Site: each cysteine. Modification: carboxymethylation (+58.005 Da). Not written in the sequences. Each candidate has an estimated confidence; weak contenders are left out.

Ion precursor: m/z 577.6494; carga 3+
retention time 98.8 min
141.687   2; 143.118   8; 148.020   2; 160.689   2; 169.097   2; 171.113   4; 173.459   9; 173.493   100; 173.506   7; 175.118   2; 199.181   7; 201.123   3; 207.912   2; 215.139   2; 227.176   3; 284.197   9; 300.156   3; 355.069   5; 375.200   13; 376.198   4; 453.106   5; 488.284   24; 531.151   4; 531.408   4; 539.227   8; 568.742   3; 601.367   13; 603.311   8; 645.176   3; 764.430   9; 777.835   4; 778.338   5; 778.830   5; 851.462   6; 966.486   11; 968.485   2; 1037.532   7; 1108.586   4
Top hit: GLLIEPAAN[Deamidated]SYLLAER
Estimated confidence: secure, 99%
Mods: deamidation on N9
Formula: C78H127N19O25
Calculated monoisotopic mass: 1729.9251 Da
Precursor mass error: +0.8 ppm
Share of listed intensity explained: 36%
Cleavages seen: 11 of 15
Measured neutral mass: 1729.926 Da
Assigned peaks: 175.118 y1+; 375.200 y3+; 488.284 y4+; 601.367 y5+; 764.430 y6+; 851.462 y7+; 966.486 y8+; 1037.532 y9+; 603.311 y11++; 171.113 b2+; 284.197 b3+; 143.118 a2+

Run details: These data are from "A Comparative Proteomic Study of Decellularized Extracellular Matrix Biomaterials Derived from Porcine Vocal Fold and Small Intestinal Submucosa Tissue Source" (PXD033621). The sample was sourced from Sus scrofa. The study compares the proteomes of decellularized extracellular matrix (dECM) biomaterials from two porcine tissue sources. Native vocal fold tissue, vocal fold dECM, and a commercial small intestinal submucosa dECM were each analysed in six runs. Recorded for this sample: material: small intestinal submucosa; treatment: decellularized (commercial). Proteins were subjected to digestion with trypsin. The instrument was Orbitrap Fusion.